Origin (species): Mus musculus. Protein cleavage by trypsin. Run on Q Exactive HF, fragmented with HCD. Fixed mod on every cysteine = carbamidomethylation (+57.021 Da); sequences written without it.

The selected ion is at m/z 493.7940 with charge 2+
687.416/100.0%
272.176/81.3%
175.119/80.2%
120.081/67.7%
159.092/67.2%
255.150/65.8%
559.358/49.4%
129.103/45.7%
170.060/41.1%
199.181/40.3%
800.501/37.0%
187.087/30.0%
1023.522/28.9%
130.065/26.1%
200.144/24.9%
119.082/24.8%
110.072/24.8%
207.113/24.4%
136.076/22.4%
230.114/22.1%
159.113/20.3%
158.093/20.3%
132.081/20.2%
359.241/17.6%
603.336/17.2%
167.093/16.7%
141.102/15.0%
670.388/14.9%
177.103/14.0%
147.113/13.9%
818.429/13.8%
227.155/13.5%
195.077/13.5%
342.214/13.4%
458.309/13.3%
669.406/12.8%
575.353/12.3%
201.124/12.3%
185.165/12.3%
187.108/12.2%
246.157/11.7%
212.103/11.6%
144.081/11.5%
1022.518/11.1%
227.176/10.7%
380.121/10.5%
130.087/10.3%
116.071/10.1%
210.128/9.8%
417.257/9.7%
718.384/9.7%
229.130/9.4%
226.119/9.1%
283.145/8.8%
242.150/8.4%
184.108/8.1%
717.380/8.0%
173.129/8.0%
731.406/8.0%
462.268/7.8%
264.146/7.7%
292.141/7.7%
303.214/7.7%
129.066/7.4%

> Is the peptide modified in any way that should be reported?
No modification to report.

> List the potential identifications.
WIQTVLAR, probability 99%

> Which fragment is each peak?
y(1) 175.119, y(2) 246.157, y(3) 359.241, y(4) 458.309, y(5) 559.358, y(6) 687.416, y(7) 800.501, y(1)-NH3 158.093, y(2)-NH3 229.130, y(3)-NH3 342.214, y(6)-H2O 669.406, y(6)-NH3 670.388, a(2) 272.176, Imm-W 159.092

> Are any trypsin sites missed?
Count: 0.

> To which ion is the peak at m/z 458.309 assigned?
Ion: y(4). m/z: 458.309. Corresponds to the last 4 residues (VLAR), charge 1+.